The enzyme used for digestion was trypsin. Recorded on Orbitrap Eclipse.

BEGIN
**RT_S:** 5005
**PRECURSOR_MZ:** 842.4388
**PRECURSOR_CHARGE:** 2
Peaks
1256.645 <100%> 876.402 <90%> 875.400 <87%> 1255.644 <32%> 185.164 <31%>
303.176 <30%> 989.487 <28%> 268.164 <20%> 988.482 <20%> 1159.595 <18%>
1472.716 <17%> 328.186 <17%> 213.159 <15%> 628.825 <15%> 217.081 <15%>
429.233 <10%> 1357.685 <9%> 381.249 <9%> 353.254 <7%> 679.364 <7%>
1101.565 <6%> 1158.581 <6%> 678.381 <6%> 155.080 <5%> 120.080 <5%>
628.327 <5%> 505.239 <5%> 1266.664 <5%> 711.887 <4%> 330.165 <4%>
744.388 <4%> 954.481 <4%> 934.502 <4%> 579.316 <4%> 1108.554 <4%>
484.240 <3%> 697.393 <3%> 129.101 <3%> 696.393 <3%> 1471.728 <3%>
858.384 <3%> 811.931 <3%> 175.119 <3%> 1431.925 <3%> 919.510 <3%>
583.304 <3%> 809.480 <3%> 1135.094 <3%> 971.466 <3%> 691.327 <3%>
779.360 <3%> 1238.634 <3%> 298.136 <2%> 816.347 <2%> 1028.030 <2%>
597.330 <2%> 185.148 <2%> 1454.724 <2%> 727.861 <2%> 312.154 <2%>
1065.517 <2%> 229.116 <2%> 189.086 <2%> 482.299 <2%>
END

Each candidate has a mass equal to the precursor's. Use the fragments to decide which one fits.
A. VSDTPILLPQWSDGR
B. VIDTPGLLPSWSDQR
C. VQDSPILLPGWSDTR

Chosen: B (VIDTPGLLPSWSDQR). Matched b and y fragment ions: 1 for A, 18 for B and 2 for C.

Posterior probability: 99%
Marked peaks: 155.080 int(PG) | 175.119 y1 | 185.164 a2 | 189.086 int(DT-CO) | 213.159 b2 | 217.081 int(DT) | 229.116 int(ID) | 268.164 int(PGL) | 303.176 y2 | 312.154 int(IDT-H2O) | 328.186 b3 | 330.165 int(IDT) | 381.249 int(PGLL) | 429.233 b4 | 505.239 y4 | 583.304 b6 | 628.327 y11(2+) | 678.381 b7-H2O | 691.327 y5 | 696.393 b7 | 727.861 y13-NH3(2+) | 809.480 b8 | 858.384 y7-NH3 | 875.400 y7 | 876.402 y7 M+1 | 971.466 y8-NH3 | 988.482 y8 | 1101.565 y9 | 1158.581 y10 | 1238.634 y11-NH3 | 1255.644 y11 | 1266.664 b12 | 1471.728 y13